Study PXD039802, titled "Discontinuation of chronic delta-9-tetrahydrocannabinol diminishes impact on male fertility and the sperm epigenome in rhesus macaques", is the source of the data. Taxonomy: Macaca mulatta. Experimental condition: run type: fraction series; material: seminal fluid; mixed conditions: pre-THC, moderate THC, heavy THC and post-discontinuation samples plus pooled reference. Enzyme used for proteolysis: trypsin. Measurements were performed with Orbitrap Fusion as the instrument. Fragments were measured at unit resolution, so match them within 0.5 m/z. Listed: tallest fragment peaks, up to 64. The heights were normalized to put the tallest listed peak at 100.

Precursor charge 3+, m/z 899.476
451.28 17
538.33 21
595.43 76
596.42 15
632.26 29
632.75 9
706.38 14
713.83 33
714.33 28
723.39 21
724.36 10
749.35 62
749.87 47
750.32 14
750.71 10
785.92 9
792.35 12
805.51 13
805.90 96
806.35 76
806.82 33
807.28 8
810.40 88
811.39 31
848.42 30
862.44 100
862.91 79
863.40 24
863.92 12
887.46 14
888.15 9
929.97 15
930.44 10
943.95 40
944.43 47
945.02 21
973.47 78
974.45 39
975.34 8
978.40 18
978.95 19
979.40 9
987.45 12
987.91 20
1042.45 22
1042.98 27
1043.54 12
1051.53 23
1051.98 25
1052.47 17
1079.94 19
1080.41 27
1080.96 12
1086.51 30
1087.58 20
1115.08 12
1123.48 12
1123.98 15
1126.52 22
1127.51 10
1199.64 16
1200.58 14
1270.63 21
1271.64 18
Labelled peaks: 451.28 [y1], 538.33 [y2], 595.43 [y3], 596.42 [y3 M+1], 632.26 [b3 or b8++], 706.38 [y4-NH3], 713.83 [b9++], 723.39 [y4], 724.36 [y4 M+1], 749.35 [b10++], 785.92 [y11++], 805.90 [b11++], 810.40 [y5], 811.39 [y5 M+1], 848.42 [b5], 862.44 [b12++], 944.43 [b13++], 973.47 [y6], 974.45 [y6 M+1], 978.40 [b14-H2O++], 987.91 [b14++], 1042.45 [b15-H2O++], 1051.98 [b15++], 1079.94 [b16++], 1086.51 [y7], 1087.58 [y7 M+1], 1123.98 [b17++], 1126.52 [b7], 1127.51 [b7 M+1], 1199.64 [y8], 1200.58 [y8 M+1], 1270.63 [y9], 1271.64 [y9 M+1]
Hits: {"[+304.2071]-VVETDYDHYALLYSQGSK[+304.2071]": 0.99}
Modifications: a TMTpro tag on the N-terminus and a TMTpro tag on K18 | Elemental formula: C110[13C]14H188N24[15N]4O38 | Bonds covered: 11 of 17 | Precursor neutral mass: 2695.406 Da | Termini: one end was not made by the enzyme